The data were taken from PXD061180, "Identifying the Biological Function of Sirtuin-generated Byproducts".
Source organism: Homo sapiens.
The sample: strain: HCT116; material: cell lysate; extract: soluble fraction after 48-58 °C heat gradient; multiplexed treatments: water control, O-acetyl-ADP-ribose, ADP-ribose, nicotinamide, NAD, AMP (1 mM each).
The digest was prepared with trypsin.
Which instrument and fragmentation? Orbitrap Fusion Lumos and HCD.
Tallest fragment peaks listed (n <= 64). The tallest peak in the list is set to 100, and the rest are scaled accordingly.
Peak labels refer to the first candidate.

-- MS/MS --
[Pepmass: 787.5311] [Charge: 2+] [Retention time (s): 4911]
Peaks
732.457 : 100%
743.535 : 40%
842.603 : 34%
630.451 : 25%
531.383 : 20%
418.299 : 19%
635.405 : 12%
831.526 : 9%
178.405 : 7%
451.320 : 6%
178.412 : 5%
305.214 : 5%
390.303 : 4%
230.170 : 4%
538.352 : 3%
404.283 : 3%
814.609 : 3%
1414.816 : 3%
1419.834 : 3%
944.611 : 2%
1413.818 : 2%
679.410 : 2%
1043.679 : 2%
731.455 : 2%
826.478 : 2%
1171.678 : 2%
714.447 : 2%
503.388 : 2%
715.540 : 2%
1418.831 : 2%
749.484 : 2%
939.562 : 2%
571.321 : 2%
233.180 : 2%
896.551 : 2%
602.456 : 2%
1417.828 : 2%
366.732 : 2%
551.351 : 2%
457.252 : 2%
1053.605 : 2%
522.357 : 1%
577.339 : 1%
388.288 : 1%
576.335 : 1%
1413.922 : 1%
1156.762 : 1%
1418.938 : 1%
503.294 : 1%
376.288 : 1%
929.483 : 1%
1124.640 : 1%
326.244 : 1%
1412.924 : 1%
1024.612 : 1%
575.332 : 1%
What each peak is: 305.214 cleaved tag; 326.244 int. IVL; 366.732 y4++; 390.303 a1; 418.299 b1; 451.320 y1; 503.388 a2; 531.383 b2; 538.352 y2; 602.456 a3; 630.451 b3; 635.405 y3; 714.447 y4-H2O; 715.540 a4; 732.457 y4; 743.535 b4; 814.609 a5; 831.526 y5; 842.603 b5; 944.611 y6; 1043.679 y7; 1156.762 y8
Candidate peptides:
* [TMTpro]-LIVLVPPSK[TMTpro] [50%]
* [TMTpro]-LLVLVPPSK[TMTpro] [50%]
Observed mass: 1573.048 Da